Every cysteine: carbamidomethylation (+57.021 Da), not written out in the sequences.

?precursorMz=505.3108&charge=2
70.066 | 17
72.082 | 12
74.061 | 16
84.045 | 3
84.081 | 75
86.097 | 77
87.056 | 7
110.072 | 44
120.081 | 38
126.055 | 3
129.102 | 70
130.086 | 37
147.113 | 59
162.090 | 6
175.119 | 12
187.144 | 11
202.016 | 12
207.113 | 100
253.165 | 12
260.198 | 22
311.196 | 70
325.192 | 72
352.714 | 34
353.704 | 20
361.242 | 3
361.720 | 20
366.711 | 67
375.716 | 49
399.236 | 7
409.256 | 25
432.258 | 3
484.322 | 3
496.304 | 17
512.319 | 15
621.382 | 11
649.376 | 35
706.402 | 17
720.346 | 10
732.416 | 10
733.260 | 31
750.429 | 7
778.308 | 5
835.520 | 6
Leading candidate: LRELHTLK, probability 98%
Elemental formula: C45H80N14O12
Labelled peaks: 86.10 is imm L/I | 84.08 is imm K-NH3 | 325.19 is b5++ | 129.10 is y1-H2O | 366.71 is b6-H2O++ | 147.11 is y1 | 375.72 is b6++ | 110.07 is imm H | 130.09 is y1-NH3 | 649.38 is b5 | 260.20 is y2 | 496.30 is parent-H2O++ | 74.06 is imm T | 512.32 is b4 | 253.17 is b2-NH3 | 621.38 is a5 | 732.42 is b6-H2O | 750.43 is b6 | 399.24 is b3 | 484.32 is a4 | 432.26 is b7++ | 361.24 is y3 | 84.05 is imm E-H2O

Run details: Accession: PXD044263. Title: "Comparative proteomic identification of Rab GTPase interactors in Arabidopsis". Material from Arabidopsis thaliana was analysed. Sample conditions: strain: Col-0; material: roots; treatment: naphthyl acetic acid; dose: 5 µM; time: 3 days after treatment (17 days growth); medium: 0.3x Murashige and Skoog, 1% sucrose, liquid; extract: anti-GFP co-immunoprecipitation of crosslinked microsomes. Proteins were subjected to digestion with trypsin. Data acquired on Q Exactive.